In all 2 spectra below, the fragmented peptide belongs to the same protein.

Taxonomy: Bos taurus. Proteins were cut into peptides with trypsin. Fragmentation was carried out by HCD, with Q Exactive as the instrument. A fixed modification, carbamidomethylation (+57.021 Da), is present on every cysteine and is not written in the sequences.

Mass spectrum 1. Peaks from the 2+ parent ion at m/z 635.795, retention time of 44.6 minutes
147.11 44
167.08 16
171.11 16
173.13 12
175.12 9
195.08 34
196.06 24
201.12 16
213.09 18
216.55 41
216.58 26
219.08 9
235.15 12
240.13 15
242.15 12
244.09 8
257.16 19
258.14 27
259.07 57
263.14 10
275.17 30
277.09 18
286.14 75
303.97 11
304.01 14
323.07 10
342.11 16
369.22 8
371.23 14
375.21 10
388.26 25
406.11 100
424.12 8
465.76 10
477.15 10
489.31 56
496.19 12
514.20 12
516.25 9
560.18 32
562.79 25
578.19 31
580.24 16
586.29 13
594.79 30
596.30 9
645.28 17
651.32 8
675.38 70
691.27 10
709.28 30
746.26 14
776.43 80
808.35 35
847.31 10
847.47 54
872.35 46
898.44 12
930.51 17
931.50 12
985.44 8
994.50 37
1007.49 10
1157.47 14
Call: EM(ox)M(ox)ATWTLQK (0.99)
Fragment assignments:
147.11 y1
213.09 b2-CH4SO
219.08 internal M(ox)A
242.15 internal LQ
257.16 y2-H2O
258.14 y2-NH3
259.07 b2-H2O
275.17 y2
277.09 b2
371.23 y3-NH3
388.26 y3
406.11 b3-H2O
424.12 b3
477.15 b4-H2O
489.31 y4
578.19 b5-H2O
675.38 y5
776.43 y6
847.47 y7
930.51 y8-CH4SO
994.50 y8
Another precursor seems to contribute: LGDLYEEEM(ox)R/2 at m/z 635.78, with b2 171.11, y1 175.12, b3 286.14, y4 580.24, y5 709.28, y7 985.44, y9 1157.47

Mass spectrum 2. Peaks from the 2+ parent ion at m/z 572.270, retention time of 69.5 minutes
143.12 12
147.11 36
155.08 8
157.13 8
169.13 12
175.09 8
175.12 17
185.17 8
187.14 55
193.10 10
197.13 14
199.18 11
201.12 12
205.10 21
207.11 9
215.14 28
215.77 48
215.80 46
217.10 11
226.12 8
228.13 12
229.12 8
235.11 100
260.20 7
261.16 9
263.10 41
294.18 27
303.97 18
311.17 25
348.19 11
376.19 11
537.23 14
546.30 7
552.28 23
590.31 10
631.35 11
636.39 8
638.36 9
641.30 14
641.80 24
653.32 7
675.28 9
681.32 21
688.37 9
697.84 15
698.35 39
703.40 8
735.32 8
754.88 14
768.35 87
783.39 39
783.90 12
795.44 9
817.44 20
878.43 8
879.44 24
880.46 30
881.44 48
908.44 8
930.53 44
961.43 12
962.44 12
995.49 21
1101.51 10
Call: DFLSEETFR (0.99)
Fragment assignments:
175.12 y1
235.11 a2
263.10 b2
348.19 a3
376.19 b3
552.28 y4
681.32 y5
768.35 y6
881.44 y7
Another precursor seems to contribute: TILNLEISNK/2 at m/z 572.83, with y1 147.11, b2 215.14, y2 261.16, y5 590.31, y6 703.40, y7 817.44, y8 930.53

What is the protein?
Endoplasmic reticulum aminopeptidase 2 (ERAP2, A6QPT7).

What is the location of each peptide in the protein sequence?
DFLSEETFR (461-469), EMMATWTLQK (530-539).

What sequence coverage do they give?
Of 954 residues, they cover 19 (2%).